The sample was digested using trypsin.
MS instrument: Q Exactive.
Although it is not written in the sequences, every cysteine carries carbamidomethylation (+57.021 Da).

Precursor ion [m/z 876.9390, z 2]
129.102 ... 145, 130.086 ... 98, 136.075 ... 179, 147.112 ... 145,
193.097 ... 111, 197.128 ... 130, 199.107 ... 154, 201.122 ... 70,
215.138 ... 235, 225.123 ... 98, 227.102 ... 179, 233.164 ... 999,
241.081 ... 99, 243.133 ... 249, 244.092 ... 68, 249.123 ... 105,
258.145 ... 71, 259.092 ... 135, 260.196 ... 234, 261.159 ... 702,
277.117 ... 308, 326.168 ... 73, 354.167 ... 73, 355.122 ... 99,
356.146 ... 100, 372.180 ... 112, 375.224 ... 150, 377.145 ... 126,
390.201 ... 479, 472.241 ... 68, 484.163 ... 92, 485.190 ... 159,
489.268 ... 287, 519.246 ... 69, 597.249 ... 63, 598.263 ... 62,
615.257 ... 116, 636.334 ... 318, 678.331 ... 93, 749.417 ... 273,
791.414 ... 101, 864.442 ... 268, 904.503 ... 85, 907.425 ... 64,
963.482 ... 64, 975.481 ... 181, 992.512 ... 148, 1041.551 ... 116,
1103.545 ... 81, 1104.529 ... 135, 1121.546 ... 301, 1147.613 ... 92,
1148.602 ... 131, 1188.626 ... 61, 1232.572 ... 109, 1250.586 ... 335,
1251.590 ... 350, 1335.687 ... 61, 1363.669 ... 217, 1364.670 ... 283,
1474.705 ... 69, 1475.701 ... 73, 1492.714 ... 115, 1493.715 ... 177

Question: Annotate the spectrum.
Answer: 147.112 y1 | 260.196 y2 | 375.224 y3 | 489.268 y4 | 636.334 y5 | 749.417 y6 | 864.442 y7 | 992.512 y8 | 1121.546 y9 | 1250.586 y10 | 1363.669 y11 | 1492.714 y12 | 261.159 b2 | 390.201 b3 | 129.102 y1-H2O | 130.086 y1-NH3 | 472.241 y4-NH3 | 975.481 y8-NH3 | 1232.572 y10-H2O | 1474.705 y12-H2O | 233.164 a2 | 215.138 internal EL-CO | 225.123 internal EL-H2O | 241.081 internal EE-H2O | 243.133 internal EL | 244.092 internal QD | 249.123 internal FE-CO | 259.092 internal EE | 277.117 internal FE | 377.145 internal FND | 519.246 internal FELE | 1251.590 y10 iso1 | 1364.670 y11 iso1 | 1475.701 y12-H2O iso1 | 1493.715 y12 iso1

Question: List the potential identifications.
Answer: LFELEEQDLFNDLK (0.99)

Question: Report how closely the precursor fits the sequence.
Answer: That is an error of +0.9 ppm, since the calculated m/z is 876.9382.

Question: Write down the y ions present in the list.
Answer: y1, y2, y3, y4, y5, y6, y7, y8, y9, y10, y11 and y12.